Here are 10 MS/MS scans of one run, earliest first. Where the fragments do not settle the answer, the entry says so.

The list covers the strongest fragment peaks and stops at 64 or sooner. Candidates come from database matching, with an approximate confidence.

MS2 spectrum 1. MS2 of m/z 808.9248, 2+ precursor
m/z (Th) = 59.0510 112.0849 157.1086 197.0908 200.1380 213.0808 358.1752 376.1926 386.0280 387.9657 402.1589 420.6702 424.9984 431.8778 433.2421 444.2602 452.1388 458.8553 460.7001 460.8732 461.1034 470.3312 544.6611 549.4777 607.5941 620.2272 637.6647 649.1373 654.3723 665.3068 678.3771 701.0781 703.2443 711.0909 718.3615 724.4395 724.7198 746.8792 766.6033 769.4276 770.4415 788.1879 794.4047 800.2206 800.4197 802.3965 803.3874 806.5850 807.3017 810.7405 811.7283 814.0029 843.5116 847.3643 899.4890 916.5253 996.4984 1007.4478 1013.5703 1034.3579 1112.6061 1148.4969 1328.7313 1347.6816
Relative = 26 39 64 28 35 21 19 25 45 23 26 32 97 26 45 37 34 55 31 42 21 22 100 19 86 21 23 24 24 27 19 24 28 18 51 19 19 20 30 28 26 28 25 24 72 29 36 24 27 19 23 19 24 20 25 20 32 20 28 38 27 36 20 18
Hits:
1. RLSSINVENVESNR: 0.90
Chemical formula: C65H113N23O25; Monoisotopic mass: 1615.8278 Da; Precursor neutral mass: 1615.835 Da
Annotation:
- y3, 376.1926
- y6, 718.3615
- b4, 444.2602
- b7, 770.4415
- b8, 899.4890
- b10, 1112.6061
- y1-H2O, 157.1086
- b9-NH3, 996.4984
- precursor-NH3++, 800.4197

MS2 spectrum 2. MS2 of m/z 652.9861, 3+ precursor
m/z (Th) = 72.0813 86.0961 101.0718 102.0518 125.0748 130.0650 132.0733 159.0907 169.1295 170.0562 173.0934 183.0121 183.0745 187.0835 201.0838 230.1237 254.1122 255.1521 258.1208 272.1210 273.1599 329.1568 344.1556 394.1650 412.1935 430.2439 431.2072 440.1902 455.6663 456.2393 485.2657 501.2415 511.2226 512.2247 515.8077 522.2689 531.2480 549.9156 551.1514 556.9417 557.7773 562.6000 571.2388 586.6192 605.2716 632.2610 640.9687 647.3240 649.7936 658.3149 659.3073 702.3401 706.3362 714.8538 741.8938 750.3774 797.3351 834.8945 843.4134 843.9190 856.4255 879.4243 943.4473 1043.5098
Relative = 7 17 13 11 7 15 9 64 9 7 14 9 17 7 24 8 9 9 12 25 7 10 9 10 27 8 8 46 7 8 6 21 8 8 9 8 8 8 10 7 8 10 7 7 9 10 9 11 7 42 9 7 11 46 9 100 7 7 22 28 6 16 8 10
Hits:
1. EAAWAISNATSGGSHEQIK: 0.90
Chemical formula: C83H129N25O30; Monoisotopic mass: 1955.9337 Da; Precursor neutral mass: 1955.936 Da
Annotation:
- y10, 1043.5098
- y10++, 522.2689
- y11++, 557.7773
- y13++, 658.3149
- y14++, 714.8538
- y15++, 750.3774
- b2, 201.0838
- b3, 272.1210
- b8, 843.4134
- y13-NH3++, 649.7936
- y14-NH3++, 706.3362
- y16-NH3++, 834.8945
- b2-H2O, 183.0745
- b3-H2O, 254.1122
- b4-H2O, 440.1902
- b5-H2O, 511.2226
- a2, 173.0934
- imm. L/I, 86.0961
- imm. Q, 101.0718
- imm. W, 159.0907

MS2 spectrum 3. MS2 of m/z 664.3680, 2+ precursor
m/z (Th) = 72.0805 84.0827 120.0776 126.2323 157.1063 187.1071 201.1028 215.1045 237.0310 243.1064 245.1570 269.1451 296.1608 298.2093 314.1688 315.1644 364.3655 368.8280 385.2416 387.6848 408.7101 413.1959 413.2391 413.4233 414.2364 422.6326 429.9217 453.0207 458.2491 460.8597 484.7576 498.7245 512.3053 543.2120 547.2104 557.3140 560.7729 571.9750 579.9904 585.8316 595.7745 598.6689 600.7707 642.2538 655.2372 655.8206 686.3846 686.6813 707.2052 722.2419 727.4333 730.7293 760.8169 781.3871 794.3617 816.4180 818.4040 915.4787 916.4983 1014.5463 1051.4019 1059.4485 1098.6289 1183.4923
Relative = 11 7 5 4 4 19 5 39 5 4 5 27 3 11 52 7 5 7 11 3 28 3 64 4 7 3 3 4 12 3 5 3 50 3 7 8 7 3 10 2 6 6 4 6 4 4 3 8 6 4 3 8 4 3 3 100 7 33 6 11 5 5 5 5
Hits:
1. DVVVVPETGVSAR: 0.90
Chemical formula: C57H98N16O20; Monoisotopic mass: 1326.7143 Da; Precursor neutral mass: 1326.721 Da
Annotation:
- y8, 816.4180
- y8++, 408.7101
- y9, 915.4787
- y9++, 458.2491
- y10, 1014.5463
- y11++, 557.3140
- b2, 215.1045
- b3, 314.1688
- b4, 413.2391
- b5, 512.3053
- y1-H2O, 157.1063
- b3-H2O, 296.1608
- a2, 187.1071
- a4, 385.2416
- int. VVV, 298.2093
- int. GVSA, 315.1644
- imm. V, 72.0805

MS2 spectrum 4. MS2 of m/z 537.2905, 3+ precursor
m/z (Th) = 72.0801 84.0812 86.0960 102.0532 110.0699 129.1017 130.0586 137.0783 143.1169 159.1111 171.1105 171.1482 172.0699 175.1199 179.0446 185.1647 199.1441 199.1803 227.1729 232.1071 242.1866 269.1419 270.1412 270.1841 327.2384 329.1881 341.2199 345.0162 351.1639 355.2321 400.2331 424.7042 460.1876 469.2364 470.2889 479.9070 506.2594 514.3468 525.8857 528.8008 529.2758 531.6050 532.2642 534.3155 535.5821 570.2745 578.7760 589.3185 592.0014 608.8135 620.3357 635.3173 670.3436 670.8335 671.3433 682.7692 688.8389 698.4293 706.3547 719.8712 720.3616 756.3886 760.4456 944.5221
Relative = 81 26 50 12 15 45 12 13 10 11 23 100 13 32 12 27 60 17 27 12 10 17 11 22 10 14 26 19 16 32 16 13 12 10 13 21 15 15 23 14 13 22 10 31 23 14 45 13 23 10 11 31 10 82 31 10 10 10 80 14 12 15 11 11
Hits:
1. VVAALGYDNGLHAPGR: 0.90
Chemical formula: C71H112N22O21; Monoisotopic mass: 1608.8372 Da; Precursor neutral mass: 1608.850 Da
Annotation:
- y1, 175.1199
- y3, 329.1881
- y4, 400.2331
- y11++, 578.7760
- y12++, 635.3173
- y13++, 670.8335
- y14++, 706.3547
- b2, 199.1441
- b3, 270.1841
- b4, 341.2199
- y11-NH3++, 570.2745
- a2, 171.1482
- a3, 242.1866
- precursor-NH3+++, 531.6050
- int. VA-CO, 143.1169
- int. VA, 171.1105
- int. NG, 172.0699
- int. VAAL, 355.2321
- imm. V, 72.0801
- imm. L/I, 86.0960
- imm. H, 110.0699

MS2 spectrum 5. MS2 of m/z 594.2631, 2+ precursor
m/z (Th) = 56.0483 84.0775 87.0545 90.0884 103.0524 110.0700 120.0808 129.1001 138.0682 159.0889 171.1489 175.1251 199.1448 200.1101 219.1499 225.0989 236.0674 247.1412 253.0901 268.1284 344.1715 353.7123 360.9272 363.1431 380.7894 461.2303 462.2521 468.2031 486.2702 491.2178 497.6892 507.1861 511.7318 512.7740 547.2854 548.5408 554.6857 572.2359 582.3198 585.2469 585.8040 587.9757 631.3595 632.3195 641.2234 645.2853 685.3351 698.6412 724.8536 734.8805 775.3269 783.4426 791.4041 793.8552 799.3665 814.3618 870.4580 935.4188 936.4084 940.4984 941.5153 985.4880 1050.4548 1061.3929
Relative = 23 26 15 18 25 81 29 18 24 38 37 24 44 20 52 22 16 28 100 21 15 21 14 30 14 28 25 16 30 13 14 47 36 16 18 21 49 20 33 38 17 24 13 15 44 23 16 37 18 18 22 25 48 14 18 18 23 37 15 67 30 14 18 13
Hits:
1. HDQMEWWR: 0.85
2. anything else: 0.15
Chemical formula: C53H70N16O14S; Monoisotopic mass: 1186.4978 Da; Precursor neutral mass: 1186.512 Da
Annotation:
- y3, 547.2854
- y6, 935.4188
- y7, 1050.4548
- b2, 253.0901
- b5, 641.2234
- y2-NH3, 344.1715
- b3-H2O, 363.1431
- a2, 225.0989
- precursor-H2O++, 585.2469
- imm. H, 110.0700
- imm. W, 159.0889

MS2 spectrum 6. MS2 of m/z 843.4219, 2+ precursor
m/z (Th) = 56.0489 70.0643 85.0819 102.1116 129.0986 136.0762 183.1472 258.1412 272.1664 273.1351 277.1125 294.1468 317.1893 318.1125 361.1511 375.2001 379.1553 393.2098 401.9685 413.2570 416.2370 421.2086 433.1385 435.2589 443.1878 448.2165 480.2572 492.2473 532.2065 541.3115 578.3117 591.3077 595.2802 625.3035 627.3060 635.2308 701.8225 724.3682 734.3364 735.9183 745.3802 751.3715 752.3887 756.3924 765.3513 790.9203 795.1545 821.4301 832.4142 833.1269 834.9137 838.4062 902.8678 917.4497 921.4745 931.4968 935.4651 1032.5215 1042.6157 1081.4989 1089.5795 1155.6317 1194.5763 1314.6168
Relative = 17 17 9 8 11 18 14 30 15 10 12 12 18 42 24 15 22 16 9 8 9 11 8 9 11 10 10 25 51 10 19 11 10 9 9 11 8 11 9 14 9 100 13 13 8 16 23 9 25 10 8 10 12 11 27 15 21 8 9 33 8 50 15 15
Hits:
1. LGSYALC(+57.02)GLPSSYAAR: 0.99
Chemical formula: C74H116N20O23S; Monoisotopic mass: 1684.8243 Da; Precursor neutral mass: 1684.829 Da
Annotation:
- y3, 317.1893
- y4, 480.2572
- y7, 751.3715
- y9, 921.4745
- y10, 1081.4989
- y11, 1194.5763
- b3, 258.1412
- b4, 421.2086
- b5, 492.2473
- b7, 765.3513
- b9, 935.4651
- b10, 1032.5215
- y7-NH3, 734.3364
- b9-H2O, 917.4497
- a4, 393.2098
- precursor-NH3++, 834.9137
- imm. P, 70.0643
- imm. Y, 136.0762

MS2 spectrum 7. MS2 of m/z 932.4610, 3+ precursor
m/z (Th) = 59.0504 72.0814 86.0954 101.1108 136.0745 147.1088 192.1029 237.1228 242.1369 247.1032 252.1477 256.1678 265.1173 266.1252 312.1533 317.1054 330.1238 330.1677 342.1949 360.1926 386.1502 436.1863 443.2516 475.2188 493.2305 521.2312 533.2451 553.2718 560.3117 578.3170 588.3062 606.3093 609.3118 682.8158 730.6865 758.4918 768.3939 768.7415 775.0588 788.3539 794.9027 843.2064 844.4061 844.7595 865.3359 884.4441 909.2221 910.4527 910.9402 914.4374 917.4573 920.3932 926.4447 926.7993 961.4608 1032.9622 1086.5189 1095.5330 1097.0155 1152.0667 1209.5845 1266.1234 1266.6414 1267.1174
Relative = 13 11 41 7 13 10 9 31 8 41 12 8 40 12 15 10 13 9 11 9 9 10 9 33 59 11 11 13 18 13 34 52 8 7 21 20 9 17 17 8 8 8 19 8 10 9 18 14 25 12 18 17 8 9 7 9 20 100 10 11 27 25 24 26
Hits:
1. YTIDLPSSVSEIKPGQDVTMVTDDGK: 0.60
2. anything else: 0.40
Precursor neutral mass: 2794.361 Da
Annotation:
- y17++, 910.4527
- y21++, 1095.5330
- y22++, 1152.0667
- y23++, 1209.5845
- y24++, 1266.1234
- b2, 265.1173
- b4, 493.2305
- b5, 606.3093
- y21-H2O++, 1086.5189
- b2-H2O, 247.1032
- b3-H2O, 360.1926
- b4-H2O, 475.2188
- b5-H2O, 588.3062
- a2, 237.1228
- a5, 578.3170
- precursor-H2O+++, 926.4447
- precursor-NH3+++, 926.7993
- int. TID-H2O, 312.1533
- int. TID, 330.1677
- int. TIDL, 443.2516
- imm. V, 72.0814
- imm. L/I, 86.0954
- imm. Y, 136.0745

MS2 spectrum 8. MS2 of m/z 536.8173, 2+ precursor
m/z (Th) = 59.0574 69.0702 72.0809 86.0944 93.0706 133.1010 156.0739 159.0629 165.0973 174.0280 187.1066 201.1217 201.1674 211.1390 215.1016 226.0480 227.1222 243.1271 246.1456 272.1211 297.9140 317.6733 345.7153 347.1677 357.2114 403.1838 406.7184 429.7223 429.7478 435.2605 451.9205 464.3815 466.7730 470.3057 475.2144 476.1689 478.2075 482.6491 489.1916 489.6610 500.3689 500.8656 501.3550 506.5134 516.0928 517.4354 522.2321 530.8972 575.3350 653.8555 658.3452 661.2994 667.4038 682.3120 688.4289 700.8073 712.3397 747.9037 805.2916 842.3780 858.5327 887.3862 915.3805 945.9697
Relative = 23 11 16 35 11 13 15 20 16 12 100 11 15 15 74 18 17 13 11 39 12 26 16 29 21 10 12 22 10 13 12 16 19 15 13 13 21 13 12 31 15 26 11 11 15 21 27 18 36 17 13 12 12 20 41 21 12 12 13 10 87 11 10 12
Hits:
1. DVGLLLDSLK: 0.90
Chemical formula: C48H85N11O16; Monoisotopic mass: 1071.6176 Da; Precursor neutral mass: 1071.620 Da
Annotation:
- y5, 575.3350
- y6, 688.4289
- y8, 858.5327
- b2, 215.1016
- b3, 272.1211
- y9-H2O++, 470.3057
- a2, 187.1066
- imm. V, 72.0809
- imm. L/I, 86.0944

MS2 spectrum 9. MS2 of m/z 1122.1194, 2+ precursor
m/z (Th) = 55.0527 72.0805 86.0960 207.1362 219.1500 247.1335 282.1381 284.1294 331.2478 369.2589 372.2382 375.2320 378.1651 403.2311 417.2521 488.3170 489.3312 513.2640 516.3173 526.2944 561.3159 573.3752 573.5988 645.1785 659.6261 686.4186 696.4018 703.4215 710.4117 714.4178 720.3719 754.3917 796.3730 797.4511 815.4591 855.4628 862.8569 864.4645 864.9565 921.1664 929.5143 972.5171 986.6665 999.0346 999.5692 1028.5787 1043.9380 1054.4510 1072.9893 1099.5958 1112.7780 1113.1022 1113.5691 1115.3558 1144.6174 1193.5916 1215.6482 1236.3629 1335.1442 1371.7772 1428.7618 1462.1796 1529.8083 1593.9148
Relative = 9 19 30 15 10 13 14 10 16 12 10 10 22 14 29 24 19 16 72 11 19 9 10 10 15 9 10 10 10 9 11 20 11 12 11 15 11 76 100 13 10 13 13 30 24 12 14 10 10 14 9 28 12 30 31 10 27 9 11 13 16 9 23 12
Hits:
1. VFVGLPTTGGVAPAATTAATELAK: 0.90
Chemical formula: C101H167N25O32; Monoisotopic mass: 2242.2209 Da; Precursor neutral mass: 2242.224 Da
Annotation:
- y5, 561.3159
- y12, 1144.6174
- y13, 1215.6482
- y16, 1428.7618
- y17, 1529.8083
- y19++, 864.4645
- y22++, 999.0346
- b4, 403.2311
- b5, 516.3173
- b7, 714.4178
- b8, 815.4591
- b10, 929.5143
- b11, 1028.5787
- b12, 1099.5958
- y19-H2O++, 855.4628
- b7-H2O, 696.4018
- b8-H2O, 797.4511
- a2, 219.1500
- a5, 488.3170
- a7, 686.4186
- precursor-H2O++, 1113.1022
- int. PTTGGV, 513.2640
- imm. V, 72.0805
- imm. L/I, 86.0960

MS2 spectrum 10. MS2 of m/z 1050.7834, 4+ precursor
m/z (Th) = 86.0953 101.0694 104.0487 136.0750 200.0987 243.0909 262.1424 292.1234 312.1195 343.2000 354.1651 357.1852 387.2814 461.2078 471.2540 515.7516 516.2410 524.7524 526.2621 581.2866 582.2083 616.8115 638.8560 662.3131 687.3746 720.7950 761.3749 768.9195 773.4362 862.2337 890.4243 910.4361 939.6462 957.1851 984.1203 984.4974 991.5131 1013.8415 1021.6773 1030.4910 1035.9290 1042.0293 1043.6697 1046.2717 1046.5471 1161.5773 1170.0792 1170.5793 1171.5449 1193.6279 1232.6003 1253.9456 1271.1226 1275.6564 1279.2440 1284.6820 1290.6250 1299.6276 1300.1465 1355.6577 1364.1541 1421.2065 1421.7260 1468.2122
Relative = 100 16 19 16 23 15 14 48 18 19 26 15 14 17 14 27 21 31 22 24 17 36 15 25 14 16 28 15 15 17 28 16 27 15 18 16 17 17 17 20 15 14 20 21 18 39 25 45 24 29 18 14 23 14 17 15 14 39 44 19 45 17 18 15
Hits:
1. YGAIQEVESAIAQLEGTTDENLMLTETVGPEHIAEVVSR: 0.90
Chemical formula: C180H291N47O66S; Monoisotopic mass: 4199.0580 Da; Precursor neutral mass: 4199.104 Da
Annotation:
- y7, 773.4362
- y11, 1193.6279
- y21++, 1170.0792
- y23++, 1271.1226
- y24++, 1299.6276
- y25++, 1364.1541
- y28+++, 1013.8415
- b3, 292.1234
- b6, 662.3131
- b7, 761.3749
- b8, 890.4243
- b11, 1161.5773
- b12, 1232.6003
- y12-NH3, 1275.6564
- y24-H2O++, 1290.6250
- y25-NH3++, 1355.6577
- b5-NH3, 516.2410
- b10-H2O, 1030.4910
- precursor-H2O++++, 1046.2717
- imm. L/I, 86.0953
- imm. Q, 101.0694
- imm. Y, 136.0750
- y21++ isotope, 1170.5793

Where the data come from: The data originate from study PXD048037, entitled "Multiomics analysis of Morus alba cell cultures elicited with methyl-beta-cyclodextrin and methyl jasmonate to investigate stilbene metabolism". Organism(s): Morus alba. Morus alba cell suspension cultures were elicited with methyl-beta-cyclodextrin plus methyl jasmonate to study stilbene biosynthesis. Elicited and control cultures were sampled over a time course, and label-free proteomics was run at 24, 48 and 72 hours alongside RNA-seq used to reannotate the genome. Sample conditions: material: suspension culture cells; extract: total protein, phenol extraction, tryptic digest; treatment: control (unelicited); time: 24 h. Cleaved with trypsin. The instrument was 6550 iFunnel Q-TOF LC/MS, and the fragmentation method was CID.